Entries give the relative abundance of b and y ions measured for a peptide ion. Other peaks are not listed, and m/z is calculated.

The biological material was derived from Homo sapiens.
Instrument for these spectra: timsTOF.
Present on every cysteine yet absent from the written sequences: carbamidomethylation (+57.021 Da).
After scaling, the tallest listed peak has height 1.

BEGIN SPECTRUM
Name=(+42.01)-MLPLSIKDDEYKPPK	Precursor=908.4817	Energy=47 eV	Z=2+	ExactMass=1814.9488
Peak m/z|INTENSITY|Annotation
341.218|1.00|y3
384.195|0.49|b3
469.313|0.41|y4
584.311|0.37|b5
632.377|0.35|y5
991.473|0.30|y8
1055.544|0.34|b9
1119.568|0.20|y9
1184.587|0.07|b10
1319.684|0.23|y11
1529.821|0.29|y13
END SPECTRUM

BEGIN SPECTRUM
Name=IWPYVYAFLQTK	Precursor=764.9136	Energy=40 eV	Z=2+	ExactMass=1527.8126
Peak m/z|INTENSITY|Annotation
300.171|1.00|b2
636.372|0.49|y5
707.409|0.55|y6
870.472|0.69|y7
969.540|0.32|y8
1132.604|0.31|y9
1229.656|0.88|y10
END SPECTRUM

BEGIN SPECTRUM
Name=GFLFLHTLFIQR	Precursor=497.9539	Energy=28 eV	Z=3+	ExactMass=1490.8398
Peak m/z|INTENSITY|Annotation
318.181|0.61|b3
416.262|0.83|y3
457.764|0.97|y7(2+)
563.330|0.44|y4
587.840|0.53|y9(2+)
644.382|1.00|y10(2+)
777.462|0.92|y6
914.521|0.66|y7
1027.605|0.38|y8
END SPECTRUM

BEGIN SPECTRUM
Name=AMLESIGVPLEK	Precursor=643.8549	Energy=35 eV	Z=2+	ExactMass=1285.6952
Peak m/z|INTENSITY|Annotation
203.085|0.05|b2
276.155|0.07|y2
316.169|0.14|b3
389.239|0.05|y3
445.212|0.09|b4
486.292|1.00|y4
532.244|0.05|b5
585.361|0.16|y5
642.382|0.53|y6
645.328|0.05|b6
702.349|0.02|b7
755.466|0.18|y7
801.417|0.01|b8
842.498|0.35|y8
898.470|0.04|b9
971.541|0.22|y9
1084.625|0.05|y10
1215.665|0.03|y11
END SPECTRUM